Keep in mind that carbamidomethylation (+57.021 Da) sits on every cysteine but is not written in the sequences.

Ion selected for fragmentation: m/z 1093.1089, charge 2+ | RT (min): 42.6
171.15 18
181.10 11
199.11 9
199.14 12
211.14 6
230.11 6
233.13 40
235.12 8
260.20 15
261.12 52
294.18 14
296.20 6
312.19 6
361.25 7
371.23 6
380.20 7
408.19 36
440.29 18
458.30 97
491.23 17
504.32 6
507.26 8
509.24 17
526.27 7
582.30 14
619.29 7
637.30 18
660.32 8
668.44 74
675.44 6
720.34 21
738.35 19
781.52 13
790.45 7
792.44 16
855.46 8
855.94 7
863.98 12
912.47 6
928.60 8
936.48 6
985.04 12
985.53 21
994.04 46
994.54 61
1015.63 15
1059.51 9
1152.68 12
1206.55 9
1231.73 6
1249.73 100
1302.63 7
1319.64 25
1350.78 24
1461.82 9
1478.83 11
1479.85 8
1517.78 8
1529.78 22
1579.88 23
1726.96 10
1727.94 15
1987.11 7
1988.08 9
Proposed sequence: VVPYFTQTPHSFLPLPTIK
Probability: 99%
Other candidates: n/a
Mods: none; Molecular formula: C107H161N23O26; Monoisotopic mass: 2184.1983 Da; Mass error: +2.3 ppm; Matched intensity: 81%; Bonds covered: 15 of 18; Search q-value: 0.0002; Precursor neutral mass: 2184.203 Da
Fragment annotation: a2 = 171.15; internal TP-H2O = 181.10; internal TP = 199.11; b2 = 199.14; internal LP = 211.14; internal TQ = 230.11; internal PY-CO = 233.13; internal PH = 235.12; y2 = 260.20; internal PY = 261.12; internal LPT-H2O = 294.18; b3 = 296.20; internal LPT = 312.19; y3 = 361.25; internal PYF = 408.19; y4-H2O = 440.29; y4 = 458.30; internal VPYF = 507.26; internal PYFT = 509.24; internal PHSFL = 582.30; internal PYFTQ = 637.30; y6 = 668.44; internal PYFTQT = 738.35; y7 = 781.52; y14 2+ = 790.45; b15-H2O 2+ = 855.46; b15-NH3 2+ = 855.94; y15 2+ = 863.98; y8 = 928.60; b8 = 936.48; y17-H2O 2+ = 985.04; y17-NH3 2+ = 985.53; y17 2+ = 994.04; y17 2+ iso1 = 994.54; y9 = 1015.63; y10 = 1152.68; y11-H2O = 1231.73; y11 = 1249.73; y12 = 1350.78; y13-NH3 = 1461.82; y13 = 1478.83; b13 = 1517.78; y14 = 1579.88; y15 = 1726.96

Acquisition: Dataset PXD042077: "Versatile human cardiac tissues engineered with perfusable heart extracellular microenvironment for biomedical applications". Sample species: Sus scrofa domesticus. Recorded for this sample: material: decellularized heart extracellular matrix hydrogel. The digest was prepared with trypsin. Setup: Q Exactive HF, HCD.